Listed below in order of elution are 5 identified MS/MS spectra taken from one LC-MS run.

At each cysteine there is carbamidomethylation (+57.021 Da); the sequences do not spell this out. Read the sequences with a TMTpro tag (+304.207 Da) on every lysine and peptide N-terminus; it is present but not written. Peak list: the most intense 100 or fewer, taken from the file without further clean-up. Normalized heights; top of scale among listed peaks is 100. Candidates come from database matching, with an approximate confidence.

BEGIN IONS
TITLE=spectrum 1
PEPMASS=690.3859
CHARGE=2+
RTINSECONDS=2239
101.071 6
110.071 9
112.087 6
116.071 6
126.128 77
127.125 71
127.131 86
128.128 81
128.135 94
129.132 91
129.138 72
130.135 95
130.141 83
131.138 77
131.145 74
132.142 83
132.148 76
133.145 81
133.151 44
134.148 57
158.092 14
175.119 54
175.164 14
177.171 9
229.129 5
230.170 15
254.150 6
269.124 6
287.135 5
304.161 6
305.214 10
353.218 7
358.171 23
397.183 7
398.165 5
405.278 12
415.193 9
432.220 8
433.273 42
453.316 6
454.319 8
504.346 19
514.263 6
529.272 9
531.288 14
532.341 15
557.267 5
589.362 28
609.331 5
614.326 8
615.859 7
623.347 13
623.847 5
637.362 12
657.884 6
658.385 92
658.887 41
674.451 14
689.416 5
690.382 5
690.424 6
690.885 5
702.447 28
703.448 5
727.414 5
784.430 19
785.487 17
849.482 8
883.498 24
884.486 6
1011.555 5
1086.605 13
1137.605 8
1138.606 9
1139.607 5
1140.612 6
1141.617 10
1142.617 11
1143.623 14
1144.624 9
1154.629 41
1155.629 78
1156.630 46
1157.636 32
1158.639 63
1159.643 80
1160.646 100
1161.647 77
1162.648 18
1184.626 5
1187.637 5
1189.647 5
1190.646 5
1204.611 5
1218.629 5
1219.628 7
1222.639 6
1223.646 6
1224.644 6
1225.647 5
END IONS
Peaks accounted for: 101.071 imm Q, 112.087 imm R-17, 126.128 tag reporter, 127.125 tag reporter, 127.131 tag reporter, 128.128 tag reporter, 128.135 tag reporter, 129.132 tag reporter, 129.138 tag reporter, 130.135 tag reporter, 130.141 tag reporter, 131.138 tag reporter, 131.145 tag reporter, 132.142 tag reporter, 132.148 tag reporter, 133.145 tag reporter, 133.151 tag reporter, 134.148 tag reporter, 158.092 y1-17, 175.119 y1, 287.135 y2-17, 304.161 y2, 305.214 cleaved tag, 405.278 a1, 415.193 y3-17, 432.220 y3, 433.273 b1, 504.346 a2, 514.263 y4-17, 531.288 y4, 532.341 b2, 589.362 b3, 614.326 y5-64, 658.385 p-64^2+, 658.887 p-64^2+ M+1, 674.451 a4, 690.382 p^2+, 690.885 p^2+ M+1, 702.447 b4, 703.448 b4 M+1, 727.414 y6-64, 784.430 y7-64, 785.487 b5-64, 849.482 b5, 883.498 y8-64, 1187.637 b8-18
Match: QVGLM[+15.9949]VQER
Reliability: 99%
Modified residues: oxidation on M5
Elemental formula: C52[13C]7H103N15[15N]2O18S
Source protein: Alpha-aminoadipic semialdehyde dehydrogenase (ALDH7A1, P49419)
Residues the ladder does not order: none

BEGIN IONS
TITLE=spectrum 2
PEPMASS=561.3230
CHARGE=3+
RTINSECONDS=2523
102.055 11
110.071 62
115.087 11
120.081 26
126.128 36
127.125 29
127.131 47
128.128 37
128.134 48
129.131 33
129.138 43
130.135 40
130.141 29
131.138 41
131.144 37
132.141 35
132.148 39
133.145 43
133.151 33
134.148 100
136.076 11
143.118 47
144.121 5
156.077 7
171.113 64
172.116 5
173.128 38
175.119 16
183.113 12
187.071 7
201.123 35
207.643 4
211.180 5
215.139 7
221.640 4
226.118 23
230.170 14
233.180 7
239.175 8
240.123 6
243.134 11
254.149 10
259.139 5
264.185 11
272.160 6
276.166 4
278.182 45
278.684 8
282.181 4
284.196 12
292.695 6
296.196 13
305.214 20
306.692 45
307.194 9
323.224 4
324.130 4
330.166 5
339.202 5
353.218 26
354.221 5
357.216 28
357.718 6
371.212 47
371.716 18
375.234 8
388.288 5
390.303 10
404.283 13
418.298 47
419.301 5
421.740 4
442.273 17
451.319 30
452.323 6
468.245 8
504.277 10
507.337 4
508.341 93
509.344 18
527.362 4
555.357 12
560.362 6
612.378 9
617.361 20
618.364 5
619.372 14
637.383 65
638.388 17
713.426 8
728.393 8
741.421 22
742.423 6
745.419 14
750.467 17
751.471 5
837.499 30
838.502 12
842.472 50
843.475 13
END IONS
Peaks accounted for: 102.055 imm E, 110.071 imm H, 126.128 tag reporter, 127.125 tag reporter, 127.131 tag reporter, 128.128 tag reporter, 128.134 tag reporter, 129.131 tag reporter, 129.138 tag reporter, 130.135 tag reporter, 130.141 tag reporter, 131.138 tag reporter, 131.144 tag reporter, 132.141 tag reporter, 132.148 tag reporter, 133.145 tag reporter, 133.151 tag reporter, 134.148 tag reporter, 175.119 y1, 259.139 y2-17, 276.166 y2, 278.182 b2^2+, 278.684 b2^2+ M+1, 305.214 cleaved tag, 306.692 b3^2+, 307.194 b3^2+ M+1, 324.130 internal HGE, 330.166 internal EVT, 339.202 internal PQI, 371.212 b4^2+, 371.716 b4^2+ M+1, 375.234 y3, 390.303 a1, 418.298 b1, 419.301 b1 M+1, 421.740 y7^2+, 468.245 internal PQIE, 504.277 y4, 527.362 a2, 555.357 b2, 612.378 b3, 617.361 y5, 618.364 y5 M+1, 713.426 a4, 728.393 y6-17, 741.421 b4, 742.423 b4 M+1, 745.419 y6, 842.472 y7, 843.475 y7 M+1
Match: LHGEVPQIEVTR
Reliability: 99%
Modified residues: only the fixed ones
Elemental formula: C68[13C]7H125N19[15N]2O22
Source protein: RAB11-binding protein RELCH (RELCH, Q9P260)
Residues the ladder does not order: none

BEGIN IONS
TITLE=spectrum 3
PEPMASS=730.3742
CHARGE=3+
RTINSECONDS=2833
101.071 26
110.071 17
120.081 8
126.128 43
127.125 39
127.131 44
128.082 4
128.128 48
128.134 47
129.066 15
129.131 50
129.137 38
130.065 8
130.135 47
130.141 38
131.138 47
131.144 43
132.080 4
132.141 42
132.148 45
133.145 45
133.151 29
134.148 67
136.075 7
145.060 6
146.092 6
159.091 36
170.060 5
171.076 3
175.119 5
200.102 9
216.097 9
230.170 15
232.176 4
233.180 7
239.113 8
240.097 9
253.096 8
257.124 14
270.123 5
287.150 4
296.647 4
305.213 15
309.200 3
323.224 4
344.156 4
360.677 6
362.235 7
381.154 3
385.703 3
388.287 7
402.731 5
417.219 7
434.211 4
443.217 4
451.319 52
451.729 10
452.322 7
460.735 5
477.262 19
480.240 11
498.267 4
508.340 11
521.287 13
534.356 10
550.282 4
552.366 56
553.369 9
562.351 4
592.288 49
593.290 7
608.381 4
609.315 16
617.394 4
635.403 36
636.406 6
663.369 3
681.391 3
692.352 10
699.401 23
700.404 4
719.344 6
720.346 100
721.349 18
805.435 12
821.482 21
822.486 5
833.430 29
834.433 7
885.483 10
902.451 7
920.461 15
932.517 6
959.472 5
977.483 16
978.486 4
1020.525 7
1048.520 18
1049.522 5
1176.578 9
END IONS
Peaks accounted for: 101.071 imm Q, 126.128 tag reporter, 127.125 tag reporter, 127.131 tag reporter, 128.128 tag reporter, 128.134 tag reporter, 129.066 internal GA, 129.131 tag reporter, 129.137 tag reporter, 130.135 tag reporter, 130.141 tag reporter, 131.138 tag reporter, 131.144 tag reporter, 132.141 tag reporter, 132.148 tag reporter, 133.145 tag reporter, 133.151 tag reporter, 134.148 tag reporter, 145.060 internal SG, 159.091 imm W, 200.102 internal AQ, 216.097 internal SGA, 257.124 internal QQ, 305.213 cleaved tag, 344.156 internal SGAQ, 362.235 b1, 451.319 y1, 452.322 y1 M+1, 477.262 b2, 498.267 y5-18^2+, 534.356 y2-18, 552.366 y2, 553.369 y2 M+1, 592.288 b3, 593.290 b3 M+1, 635.403 y3-64, 636.406 y3-64 M+1, 681.391 y3-18, 692.352 a4, 699.401 y3, 700.404 y3 M+1, 720.346 b4, 721.349 b4 M+1, 805.435 a5, 821.482 y4-64, 822.486 y4-64 M+1, 833.430 b5, 834.433 b5 M+1, 885.483 y4, 902.451 b6-18, 920.461 b6, 959.472 b7-18, 977.483 b7, 978.486 b7 M+1, 1020.525 a8, 1048.520 b8, 1049.522 b8 M+1, 1176.578 b9
Match: GDDQLSGAQQWM[+15.9949]TK
Reliability: 99%
Modified residues: oxidation on M12
Elemental formula: C81[13C]14H151N21[15N]4O31S
Source protein: Proline-rich protein PRCC (PRCC, Q92733)
Residues the ladder does not order: none

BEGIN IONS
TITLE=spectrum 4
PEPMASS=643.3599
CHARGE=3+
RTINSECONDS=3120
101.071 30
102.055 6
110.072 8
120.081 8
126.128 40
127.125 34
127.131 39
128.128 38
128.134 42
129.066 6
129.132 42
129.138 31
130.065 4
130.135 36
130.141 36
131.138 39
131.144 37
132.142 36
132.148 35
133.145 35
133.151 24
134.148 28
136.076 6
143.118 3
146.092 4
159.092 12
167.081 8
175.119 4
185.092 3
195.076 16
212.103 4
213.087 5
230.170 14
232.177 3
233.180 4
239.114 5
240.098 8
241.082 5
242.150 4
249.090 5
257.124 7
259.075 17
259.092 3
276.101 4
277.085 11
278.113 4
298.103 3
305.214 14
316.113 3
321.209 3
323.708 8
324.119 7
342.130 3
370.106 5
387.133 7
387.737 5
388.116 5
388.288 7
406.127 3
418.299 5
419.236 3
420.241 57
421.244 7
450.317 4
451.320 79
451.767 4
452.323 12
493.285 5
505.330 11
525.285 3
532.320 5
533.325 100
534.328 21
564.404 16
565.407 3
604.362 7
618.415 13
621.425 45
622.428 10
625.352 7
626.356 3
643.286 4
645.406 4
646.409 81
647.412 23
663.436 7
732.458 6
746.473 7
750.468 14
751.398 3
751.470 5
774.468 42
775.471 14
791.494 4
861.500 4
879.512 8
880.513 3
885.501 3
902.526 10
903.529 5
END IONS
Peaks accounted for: 101.071 imm Q, 102.055 imm E, 126.128 tag reporter, 127.125 tag reporter, 127.131 tag reporter, 128.128 tag reporter, 128.134 tag reporter, 129.132 tag reporter, 129.138 tag reporter, 130.135 tag reporter, 130.141 tag reporter, 131.138 tag reporter, 131.144 tag reporter, 132.142 tag reporter, 132.148 tag reporter, 133.145 tag reporter, 133.151 tag reporter, 134.148 tag reporter, 241.082 internal EE-18, 242.150 internal LQ, 249.090 internal M[+15.9949]E-28, 257.124 internal QQ, 259.075 internal M[+15.9949]E-18, 259.092 internal EE, 276.101 internal QM[+15.9949], 277.085 internal M[+15.9949]E, 298.103 internal EEG-18, 305.214 cleaved tag, 316.113 internal EEG, 388.116 internal M[+15.9949]EE-18, 406.127 internal M[+15.9949]EE, 420.241 b1, 421.244 b1 M+1, 451.320 y1, 452.323 y1 M+1, 505.330 a2, 533.325 b2, 534.328 b2 M+1, 564.404 y2, 565.407 y2 M+1, 618.415 a3, 621.425 y3, 622.428 y3 M+1, 646.409 b3, 647.412 b3 M+1, 732.458 y4-18, 746.473 a4, 750.468 y4, 751.470 y4 M+1, 774.468 b4, 775.471 b4 M+1, 861.500 y5-18, 879.512 y5, 880.513 y5 M+1, 885.501 b5-17, 902.526 b5, 903.529 b5 M+1
Match: DLLQQM[+15.9949]EEGLK
Reliability: 99%
Modified residues: oxidation on M6
Elemental formula: C71[13C]14H144N16[15N]4O27S
Source protein: LanC-like protein 2 (LANCL2, Q9NS86)
Residues the ladder does not order: none

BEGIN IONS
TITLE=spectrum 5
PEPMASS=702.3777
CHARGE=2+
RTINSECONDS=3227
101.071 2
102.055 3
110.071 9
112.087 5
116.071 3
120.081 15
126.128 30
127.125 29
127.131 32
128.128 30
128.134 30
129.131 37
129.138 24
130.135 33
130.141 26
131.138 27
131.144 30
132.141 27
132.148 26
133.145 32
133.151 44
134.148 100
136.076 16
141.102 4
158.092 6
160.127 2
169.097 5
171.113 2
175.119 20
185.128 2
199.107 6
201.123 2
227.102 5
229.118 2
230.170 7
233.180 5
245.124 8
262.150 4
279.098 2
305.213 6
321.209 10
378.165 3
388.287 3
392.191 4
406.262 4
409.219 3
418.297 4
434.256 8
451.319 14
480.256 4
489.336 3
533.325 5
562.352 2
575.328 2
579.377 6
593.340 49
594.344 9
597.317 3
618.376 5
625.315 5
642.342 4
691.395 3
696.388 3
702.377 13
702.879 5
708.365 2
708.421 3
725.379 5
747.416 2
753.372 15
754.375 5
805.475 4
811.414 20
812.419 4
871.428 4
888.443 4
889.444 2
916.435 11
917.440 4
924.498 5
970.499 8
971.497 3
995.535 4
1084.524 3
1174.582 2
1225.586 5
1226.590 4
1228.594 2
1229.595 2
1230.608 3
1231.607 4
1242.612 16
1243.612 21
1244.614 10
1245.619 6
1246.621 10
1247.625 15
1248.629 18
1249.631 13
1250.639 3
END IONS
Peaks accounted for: 102.055 imm E, 112.087 imm R-17, 120.081 imm F, 126.128 tag reporter, 127.125 tag reporter, 127.131 tag reporter, 128.128 tag reporter, 128.134 tag reporter, 129.131 tag reporter, 129.138 tag reporter, 130.135 tag reporter, 130.141 tag reporter, 131.138 tag reporter, 131.144 tag reporter, 132.141 tag reporter, 132.148 tag reporter, 133.145 tag reporter, 133.151 tag reporter, 134.148 tag reporter, 136.076 imm Y, 158.092 y1-17, 175.119 y1, 245.124 y2-17, 262.150 y2, 305.213 cleaved tag, 378.165 internal VYD, 392.191 y3-17, 406.262 a1, 409.219 y3, 434.256 b1, 480.256 y4, 533.325 b2, 575.328 y5-18, 593.340 y5, 594.344 y5 M+1, 696.388 b3, 702.377 p^2+, 702.879 p^2+ M+1, 708.365 y6, 811.414 b4, 812.419 b4 M+1, 871.428 y7, 924.498 b5, 970.499 y8, 971.497 y8 M+1, 995.535 b6
Match: EVYDIAFSR
Reliability: 99%
Modified residues: only the fixed ones
Elemental formula: C58[13C]7H99N13[15N]2O19
Source protein: DDB1- and CUL4-associated factor 7 (DCAF7, P61962)
Residues the ladder does not order: none

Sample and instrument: The biological source of the sample is Homo sapiens. Experimental condition: strain: PC3; fraction: 7. Proteins were cut into peptides with trypsin. Data were collected with HCD fragmentation on Q Exactive.